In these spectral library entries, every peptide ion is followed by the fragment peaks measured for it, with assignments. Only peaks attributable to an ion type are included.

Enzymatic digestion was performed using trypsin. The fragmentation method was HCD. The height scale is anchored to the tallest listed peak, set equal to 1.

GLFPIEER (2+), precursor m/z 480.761
moz: 143.118 | intensity: 0.207 | ann: a2
moz: 158.092 | intensity: 0.018 | ann: y1-NH3
moz: 171.113 | intensity: 0.113 | ann: b2
moz: 175.119 | intensity: 0.161 | ann: y1
moz: 183.149 | intensity: 0.231 | ann: internal PI-CO
moz: 211.144 | intensity: 0.081 | ann: internal PI
moz: 217.133 | intensity: 0.043 | ann: internal FP-CO
moz: 233.165 | intensity: 0.015 | ann: internal LF-CO
moz: 245.129 | intensity: 0.021 | ann: internal FP
moz: 261.159 | intensity: 0.020 | ann: internal LF
moz: 304.162 | intensity: 0.173 | ann: y2
moz: 322.174 | intensity: 0.406 | ann: y5^2
moz: 340.185 | intensity: 0.024 | ann: internal PIE
moz: 395.708 | intensity: 0.023 | ann: y6^2
moz: 433.203 | intensity: 0.202 | ann: y3
moz: 452.251 | intensity: 0.015 | ann: y7^2
moz: 546.288 | intensity: 0.263 | ann: y4
moz: 643.340 | intensity: 1.000 | ann: y5
moz: 790.408 | intensity: 0.184 | ann: y6
Conf.: 99%